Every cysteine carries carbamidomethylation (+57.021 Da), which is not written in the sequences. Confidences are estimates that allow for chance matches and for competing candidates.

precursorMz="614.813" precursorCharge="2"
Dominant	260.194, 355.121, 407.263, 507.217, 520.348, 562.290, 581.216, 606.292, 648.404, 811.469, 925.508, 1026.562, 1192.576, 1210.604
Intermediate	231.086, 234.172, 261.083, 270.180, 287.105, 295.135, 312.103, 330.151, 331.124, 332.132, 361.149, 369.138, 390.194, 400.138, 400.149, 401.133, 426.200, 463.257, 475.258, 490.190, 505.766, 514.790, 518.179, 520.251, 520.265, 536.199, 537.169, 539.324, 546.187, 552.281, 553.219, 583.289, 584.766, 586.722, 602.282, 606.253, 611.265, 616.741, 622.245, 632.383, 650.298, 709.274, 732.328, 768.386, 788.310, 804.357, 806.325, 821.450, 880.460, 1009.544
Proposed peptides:
  SDTNYQLFIK: 0.99
Chemical formula: C56H85N13O18; Theoretical neutral mass: 1227.6136 Da; Matched intensity: 53%; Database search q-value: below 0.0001; Protein match: Protein transport protein SEC39 (SEC39, Q12745); Protein positions: 245-254; Measured neutral mass: 1227.611 Da
Fragment assignments: 648.404 y5+ | 811.469 y6+ | 520.348 y4+ | 581.216 b5+ | 507.217 int. TNYQ | 1026.562 y8+ | 407.263 y3+ | 925.508 y7+ | 260.194 y2+ | 606.292 prec-NH3++ | 562.290 y9-H2O++ | 709.274 b6+ | 401.133 b4-NH3+ | 553.219 a5+ | 552.281 int. YQLF | 331.124 int. DTN | 463.257 y7++

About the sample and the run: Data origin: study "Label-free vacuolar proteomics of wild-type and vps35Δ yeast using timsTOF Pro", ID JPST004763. The sample comes from Saccharomyces cerevisiae. The enzyme used for digestion was trypsin. Measured on timsTOF Pro.